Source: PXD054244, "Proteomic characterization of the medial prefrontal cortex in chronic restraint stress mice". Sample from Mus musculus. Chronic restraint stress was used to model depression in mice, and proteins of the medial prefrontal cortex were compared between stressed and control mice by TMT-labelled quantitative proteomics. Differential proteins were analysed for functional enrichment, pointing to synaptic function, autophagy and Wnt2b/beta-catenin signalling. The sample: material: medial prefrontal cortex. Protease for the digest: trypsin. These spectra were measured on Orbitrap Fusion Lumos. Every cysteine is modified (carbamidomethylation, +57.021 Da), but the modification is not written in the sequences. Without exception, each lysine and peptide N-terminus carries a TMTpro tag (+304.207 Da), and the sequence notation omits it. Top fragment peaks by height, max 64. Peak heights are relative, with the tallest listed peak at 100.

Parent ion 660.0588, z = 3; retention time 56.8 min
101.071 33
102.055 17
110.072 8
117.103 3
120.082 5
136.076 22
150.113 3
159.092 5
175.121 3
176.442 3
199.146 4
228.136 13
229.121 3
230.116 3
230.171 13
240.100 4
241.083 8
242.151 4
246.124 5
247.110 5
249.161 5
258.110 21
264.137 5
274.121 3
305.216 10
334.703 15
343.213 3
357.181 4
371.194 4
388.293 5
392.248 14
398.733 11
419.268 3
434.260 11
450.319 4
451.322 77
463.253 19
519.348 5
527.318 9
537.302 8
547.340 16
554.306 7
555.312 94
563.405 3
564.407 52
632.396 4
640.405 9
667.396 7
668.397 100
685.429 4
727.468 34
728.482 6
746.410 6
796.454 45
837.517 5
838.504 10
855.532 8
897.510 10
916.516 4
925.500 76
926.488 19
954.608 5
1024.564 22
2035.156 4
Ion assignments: b3 = 668.397; b2 = 555.312; y1 = 451.322; b5 = 925.500; y2 = 564.407; b4 = 796.454; y3 = 727.468; imm. Q = 101.071; imm. Y = 136.076; b6 = 1024.564; int(QE) = 258.110; imm. E = 102.055; b1 = 392.248; int(VQ) = 228.136; cleaved tag = 305.216; y4-NH3 = 838.504; a5 = 897.510; a3 = 640.405; a2 = 527.318; y4 = 855.532; b2-H2O = 537.302; y5 = 954.608; y4-H2O = 837.517; int(QE-H2O) = 240.100; int(VV) = 199.146; int(IQE) = 371.194; int(IQ) = 242.151; int(QEV) = 357.181; int(QE-CO) = 230.116; int(EV) = 229.121
Candidate peptides:
1) SYIQEVVQYIK: 99%
PTMs: only the fixed ones
Theoretical neutral mass: 1977.1432 Da
Precursor error: +5.7 ppm
Cleavages seen: 10 of 10
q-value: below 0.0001
Neutral mass: 1977.155 Da